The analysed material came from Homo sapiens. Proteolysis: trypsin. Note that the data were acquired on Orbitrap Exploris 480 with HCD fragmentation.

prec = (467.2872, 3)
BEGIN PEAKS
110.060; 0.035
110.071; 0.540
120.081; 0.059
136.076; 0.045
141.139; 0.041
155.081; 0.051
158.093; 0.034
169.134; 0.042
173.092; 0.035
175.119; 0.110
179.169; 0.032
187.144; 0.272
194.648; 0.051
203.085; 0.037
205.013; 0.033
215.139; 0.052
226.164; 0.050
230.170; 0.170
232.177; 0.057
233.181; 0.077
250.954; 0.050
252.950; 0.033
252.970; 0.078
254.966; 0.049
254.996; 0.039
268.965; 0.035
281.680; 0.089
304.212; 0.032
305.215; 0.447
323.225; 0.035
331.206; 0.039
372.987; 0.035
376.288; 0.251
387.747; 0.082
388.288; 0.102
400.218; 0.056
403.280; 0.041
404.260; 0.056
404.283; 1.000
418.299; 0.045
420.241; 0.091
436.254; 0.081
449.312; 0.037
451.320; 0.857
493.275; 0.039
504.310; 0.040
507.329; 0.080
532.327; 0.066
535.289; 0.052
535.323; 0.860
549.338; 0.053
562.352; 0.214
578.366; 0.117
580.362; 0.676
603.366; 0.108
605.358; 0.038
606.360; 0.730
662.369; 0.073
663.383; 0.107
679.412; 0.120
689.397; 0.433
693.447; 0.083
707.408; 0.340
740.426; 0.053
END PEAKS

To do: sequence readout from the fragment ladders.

The precursor sits at m/z 467.2872 with charge 3+, so the neutral mass is 1398.840 Da.

y ladder, starting at 19.018 for water plus a proton, read from the C-terminus:
y1 451.320: +432.302 = K(+304.21)
y2 580.362: +129.042 = E
y3 693.447: +113.085 = L/I
Delta (MH+ - last y): 706.40 = a gap of unknown composition

From a start of one proton (1.007), the b ions read from the N-terminal end:
b1 404.283: +403.276 = V with the terminal +304.21
b2 535.323: +131.040 = M
b3 606.360: +71.037 = A
b4 707.408: +101.048 = T
Last b ion to MH+ minus water: 674.43 = a gap of unknown composition

Peptide match (tmtpro)-VMATIEK(tmtpro); calc. mass 1398.840 Da. Caveat: nothing in these steps tells L from I.

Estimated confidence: very strong, 99%
Ion assignments:
- b_1, 404.28
- b_2, 535.32
- y_1, 451.32
- b_3, 606.36
- y_2, 580.36
- cleaved tag, 305.22
- b_4-H2O, 689.40
- b_4, 707.41
- internal TI-CO, 187.14
- a_1, 376.29
- y_2-H2O, 562.35
- a_4, 679.41
- a_3, 578.37
- y_2-H2O(2+), 281.68
- y_3, 693.45
- a_2, 507.33
- internal TI, 215.14
- internal AT-H2O, 155.08
- y_1(2+), 226.16
- internal MA, 203.09
- internal AT, 173.09